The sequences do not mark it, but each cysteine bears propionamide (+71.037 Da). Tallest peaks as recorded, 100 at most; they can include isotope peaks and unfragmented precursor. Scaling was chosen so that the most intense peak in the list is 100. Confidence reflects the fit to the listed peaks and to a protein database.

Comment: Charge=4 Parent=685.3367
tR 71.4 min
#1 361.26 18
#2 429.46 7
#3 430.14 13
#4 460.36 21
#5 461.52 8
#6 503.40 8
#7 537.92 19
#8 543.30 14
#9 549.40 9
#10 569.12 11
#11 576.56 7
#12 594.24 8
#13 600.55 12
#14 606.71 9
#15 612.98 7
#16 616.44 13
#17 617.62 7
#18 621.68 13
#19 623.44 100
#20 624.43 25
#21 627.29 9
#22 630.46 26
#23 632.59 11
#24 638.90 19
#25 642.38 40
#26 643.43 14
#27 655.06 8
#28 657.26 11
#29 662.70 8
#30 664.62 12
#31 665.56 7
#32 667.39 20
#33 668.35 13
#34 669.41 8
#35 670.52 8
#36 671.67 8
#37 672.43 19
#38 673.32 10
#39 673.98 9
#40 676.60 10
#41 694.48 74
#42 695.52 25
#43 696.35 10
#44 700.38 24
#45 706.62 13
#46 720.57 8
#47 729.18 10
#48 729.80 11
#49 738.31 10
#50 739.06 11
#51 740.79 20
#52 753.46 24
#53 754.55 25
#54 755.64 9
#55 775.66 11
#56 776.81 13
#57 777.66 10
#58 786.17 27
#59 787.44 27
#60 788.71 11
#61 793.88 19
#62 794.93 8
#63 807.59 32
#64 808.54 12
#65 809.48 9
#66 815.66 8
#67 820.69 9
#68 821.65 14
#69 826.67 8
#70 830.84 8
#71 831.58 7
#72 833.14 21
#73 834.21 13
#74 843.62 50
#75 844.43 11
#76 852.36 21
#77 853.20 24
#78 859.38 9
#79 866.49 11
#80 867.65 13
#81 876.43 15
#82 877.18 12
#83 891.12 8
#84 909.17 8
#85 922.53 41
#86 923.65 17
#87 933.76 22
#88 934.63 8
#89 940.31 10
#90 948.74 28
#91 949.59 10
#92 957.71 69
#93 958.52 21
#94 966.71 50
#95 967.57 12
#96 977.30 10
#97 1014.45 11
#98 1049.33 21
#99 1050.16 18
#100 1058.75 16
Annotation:
y3 +TLK	361.26
y4 +V	460.36
y5 +Y	623.44
y6 +A	694.48
y7 +L	807.59
y8 +D	922.53
y15++	833.14
y17++ +NS	933.76
y18++ +S	977.30
b4	543.30
b5 +V	642.38
b12++	630.46
b17++	909.17
b18++ +D	966.71
b20++ +LA	1058.75
b16-H2O++	843.62
b18-H2O++	957.71
y4 isotope	461.52
y5 isotope	624.43
b5 isotope	643.43
y6 isotope	695.52
y7 isotope	808.54
y8 isotope	923.65
Possible peptides:
* NWNQVGSSNSNATDIDLDLAYVTLK (99%)
Modifications: none
Molecular formula: C118H184N32O43
Calculated monoisotopic mass: 2737.3195 Da
Bond coverage: 12 of 24
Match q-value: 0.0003
Order taken from the database: N1-Q4, G6-S7, N9-S10, N11-A12, T13-L17, T23-K25

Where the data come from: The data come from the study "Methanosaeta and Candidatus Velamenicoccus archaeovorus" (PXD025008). Sample details: run type: fraction series; organism: Methanosaeta and Candidatus Velamenicoccus archaeovorus (enrichment culture); material: cells; medium: methanogenic medium with limonene as carbon source; extract: 10 000 S pellet (10kS cells); fraction: gel slice 10. Protein cleavage by trypsin. Data were collected with CID fragmentation on LTQ Orbitrap Velos. Expect fragment mass errors of up to 0.5 m/z.